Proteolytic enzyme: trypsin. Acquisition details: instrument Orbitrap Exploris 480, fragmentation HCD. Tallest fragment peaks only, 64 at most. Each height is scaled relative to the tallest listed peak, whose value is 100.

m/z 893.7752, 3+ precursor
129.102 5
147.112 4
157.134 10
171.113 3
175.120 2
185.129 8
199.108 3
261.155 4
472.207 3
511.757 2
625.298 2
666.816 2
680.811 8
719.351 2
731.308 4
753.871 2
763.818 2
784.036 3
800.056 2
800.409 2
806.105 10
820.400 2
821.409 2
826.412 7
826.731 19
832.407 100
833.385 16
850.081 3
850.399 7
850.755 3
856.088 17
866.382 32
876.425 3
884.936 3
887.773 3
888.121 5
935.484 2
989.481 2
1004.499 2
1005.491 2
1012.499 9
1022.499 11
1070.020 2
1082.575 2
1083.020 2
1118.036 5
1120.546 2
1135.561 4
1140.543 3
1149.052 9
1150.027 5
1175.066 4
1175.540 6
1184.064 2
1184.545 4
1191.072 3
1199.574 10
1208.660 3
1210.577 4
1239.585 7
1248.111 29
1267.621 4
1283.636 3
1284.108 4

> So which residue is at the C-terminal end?
Lysine (K).

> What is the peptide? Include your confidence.
IAPTGTDVRFDENQISEGRNFANK
P(correct): 99%

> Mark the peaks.
129.102 = y1-H2O+, 147.112 = y1+, 157.134 = a2+, 185.129 = b2+, 261.155 = y2+, 472.207 = int. PTGTD, 511.757 = y9++, 753.871 = y13++, 800.056 = y21+++, 820.400 = b15-H2O++, 832.407 = y22+++, 856.088 = y23+++, 887.773 = precursor-H2O+++, 935.484 = y8+, 1004.499 = y9-H2O+, 1005.491 = y9-NH3+, 1012.499 = y17++, 1022.499 = y9+, 1070.020 = y18++, 1120.546 = y19++, 1140.543 = y20-NH3++, 1149.052 = y20++, 1191.072 = y21-NH3++, 1199.574 = y21++, 1239.585 = y22-NH3++, 1248.111 = y22++, 1283.636 = y23++